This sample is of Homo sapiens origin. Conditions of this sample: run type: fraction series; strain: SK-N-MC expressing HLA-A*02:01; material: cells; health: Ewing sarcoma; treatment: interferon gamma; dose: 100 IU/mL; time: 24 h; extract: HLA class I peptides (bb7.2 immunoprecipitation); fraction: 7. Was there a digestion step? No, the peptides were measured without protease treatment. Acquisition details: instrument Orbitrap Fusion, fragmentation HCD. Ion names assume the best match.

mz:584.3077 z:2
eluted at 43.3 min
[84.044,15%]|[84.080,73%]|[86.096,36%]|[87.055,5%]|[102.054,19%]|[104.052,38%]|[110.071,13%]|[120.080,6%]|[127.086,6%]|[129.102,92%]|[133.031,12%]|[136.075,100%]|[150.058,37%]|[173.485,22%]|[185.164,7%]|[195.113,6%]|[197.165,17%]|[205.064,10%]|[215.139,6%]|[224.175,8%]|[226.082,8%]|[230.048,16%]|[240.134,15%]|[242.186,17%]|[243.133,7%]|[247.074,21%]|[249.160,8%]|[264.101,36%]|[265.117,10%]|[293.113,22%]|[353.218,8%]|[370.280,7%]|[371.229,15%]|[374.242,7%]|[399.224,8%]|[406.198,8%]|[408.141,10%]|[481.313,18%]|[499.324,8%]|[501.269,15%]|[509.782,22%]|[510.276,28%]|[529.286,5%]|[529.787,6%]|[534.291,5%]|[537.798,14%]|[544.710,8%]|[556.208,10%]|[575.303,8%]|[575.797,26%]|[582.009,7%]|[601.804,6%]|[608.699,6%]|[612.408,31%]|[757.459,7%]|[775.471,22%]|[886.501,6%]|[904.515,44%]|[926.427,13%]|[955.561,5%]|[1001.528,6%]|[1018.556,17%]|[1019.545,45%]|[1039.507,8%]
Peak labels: 150.058 -> y1, 264.101 -> y2, 556.208 -> y4, 926.427 -> y7, 1039.507 -> y8, 242.186 -> b2, 370.280 -> b3, 499.324 -> b4, 612.408 -> b5, 775.471 -> b6, 904.515 -> b7, 1018.556 -> b8, 509.782 -> b8 2+, 247.074 -> y2-NH3, 224.175 -> b2-H2O, 481.313 -> b4-H2O, 757.459 -> b6-H2O, 886.501 -> b7-H2O, 1001.528 -> b8-NH3, 501.269 -> b8-NH3 2+, 575.303 -> precursor-H2O 2+, 575.797 -> precursor-NH3 2+, 215.139 -> int. EI-CO, 243.133 -> int. EI, 265.117 -> int. YE-CO, 293.113 -> int. YE, 353.218 -> int. LKE-H2O, 371.229 -> int. LKE, 406.198 -> int. EIY, 534.291 -> int. KEIY, 84.044 -> Imm-E-H2O, 84.080 -> Imm-K-NH3, 86.096 -> Imm-L/I, 87.055 -> Imm-N, 102.054 -> Imm-E, 104.052 -> Imm-M, 136.075 -> Imm-Y
Putative peptide: KLKEIYENM - almost certain
Modified residues: none
Molecular formula: C52H86N12O16S
Monoisotopic mass: 1166.6005 Da
Share of listed intensity explained: 66%
Bonds covered: 8 of 8
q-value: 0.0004
Source protein: 26S proteasome non-ATPase regulatory subunit 2 (PSMD2, Q13200)
Taxon: Homo sapiens
Measured neutral mass: 1166.601 Da
Stretches of unproven order: none